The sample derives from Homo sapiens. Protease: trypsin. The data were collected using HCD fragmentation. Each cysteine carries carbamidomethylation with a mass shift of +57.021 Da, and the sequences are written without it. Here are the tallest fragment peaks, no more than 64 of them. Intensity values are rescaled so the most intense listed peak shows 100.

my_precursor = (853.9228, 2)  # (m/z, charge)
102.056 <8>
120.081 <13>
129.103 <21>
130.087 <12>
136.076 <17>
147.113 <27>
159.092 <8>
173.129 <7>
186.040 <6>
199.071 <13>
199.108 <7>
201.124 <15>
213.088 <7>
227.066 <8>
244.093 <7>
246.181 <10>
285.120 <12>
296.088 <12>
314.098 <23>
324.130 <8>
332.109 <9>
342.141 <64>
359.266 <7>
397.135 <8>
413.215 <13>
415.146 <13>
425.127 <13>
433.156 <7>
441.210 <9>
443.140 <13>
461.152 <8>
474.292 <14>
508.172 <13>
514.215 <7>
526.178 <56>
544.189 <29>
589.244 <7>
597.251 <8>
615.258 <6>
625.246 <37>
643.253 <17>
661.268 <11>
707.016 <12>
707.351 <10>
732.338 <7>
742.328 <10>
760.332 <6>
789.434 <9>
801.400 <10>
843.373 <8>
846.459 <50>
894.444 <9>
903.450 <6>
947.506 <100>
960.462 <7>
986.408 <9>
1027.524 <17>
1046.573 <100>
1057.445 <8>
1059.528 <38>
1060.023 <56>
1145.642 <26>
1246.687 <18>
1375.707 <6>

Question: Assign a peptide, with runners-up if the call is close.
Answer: EN[Deamidated]SETVVTGSLDDLVK 0.99

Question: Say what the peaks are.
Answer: {"147.113": "y1", "246.181": "y2", "359.266": "y3", "474.292": "y4", "789.434": "y7", "846.459": "y8", "947.506": "y9", "1046.573": "y10", "1145.642": "y11", "1246.687": "y12", "332.109": "b3", "461.152": "b4", "661.268": "b6", "760.332": "b7", "129.103": "y1-18", "130.087": "y1-17", "227.066": "b2-18", "314.098": "b3-18", "443.140": "b4-18", "544.189": "b5-18", "643.253": "b6-18", "742.328": "b7-18", "843.373": "b8-18", "102.056": "a1", "433.156": "a4", "732.338": "a7", "173.129": "internal TV-28", "201.124": "internal TV"}

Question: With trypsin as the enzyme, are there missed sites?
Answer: No.

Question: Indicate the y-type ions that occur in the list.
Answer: y1, y2, y3, y4, y7, y8, y9, y10, y11 and y12.

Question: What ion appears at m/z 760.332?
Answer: m/z 760.332: b7, the first 7 residues (ENSETVV), charge 1+.

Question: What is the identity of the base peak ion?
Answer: You are looking at y9 at m/z 947.506, which corresponds to the last 9 residues (TGSLDDLVK), charge 1+.